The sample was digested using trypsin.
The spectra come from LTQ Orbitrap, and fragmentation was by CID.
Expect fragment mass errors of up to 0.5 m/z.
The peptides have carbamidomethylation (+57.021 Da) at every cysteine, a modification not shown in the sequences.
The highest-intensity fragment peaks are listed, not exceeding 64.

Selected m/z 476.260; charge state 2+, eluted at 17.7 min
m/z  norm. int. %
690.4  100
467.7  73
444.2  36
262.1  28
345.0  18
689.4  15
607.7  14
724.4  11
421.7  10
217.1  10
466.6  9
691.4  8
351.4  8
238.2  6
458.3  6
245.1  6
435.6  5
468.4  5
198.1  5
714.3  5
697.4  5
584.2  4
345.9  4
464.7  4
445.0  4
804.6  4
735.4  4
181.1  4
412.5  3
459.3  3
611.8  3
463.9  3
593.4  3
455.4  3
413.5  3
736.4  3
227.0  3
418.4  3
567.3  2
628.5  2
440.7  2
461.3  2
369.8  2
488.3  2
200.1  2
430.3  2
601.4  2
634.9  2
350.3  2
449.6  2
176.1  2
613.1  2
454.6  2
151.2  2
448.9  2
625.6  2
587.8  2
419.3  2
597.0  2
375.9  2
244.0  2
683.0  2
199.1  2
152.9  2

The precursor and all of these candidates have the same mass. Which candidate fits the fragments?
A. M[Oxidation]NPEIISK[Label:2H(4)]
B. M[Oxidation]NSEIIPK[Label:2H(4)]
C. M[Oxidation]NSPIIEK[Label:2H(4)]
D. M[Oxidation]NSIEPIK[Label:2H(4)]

Option A: M[Oxidation]NPEIISK[Label:2H(4)]. How many b and y ions does each candidate match? 12 for A, 5 for B, 5 for C and 5 for D.

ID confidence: 99%
Annotation:
m/z 690.4: y6
m/z 467.7: precursor-H2O^2
m/z 262.1: b2
m/z 691.4: y6+i
m/z 351.4: y3
m/z 238.2: y2
m/z 245.1: b2-NH3
m/z 714.3: b6
m/z 697.4: b6-NH3
m/z 584.2: b5-NH3
m/z 804.6: y7
m/z 593.4: y5
m/z 488.3: b4
m/z 601.4: b5
m/z 151.2: y1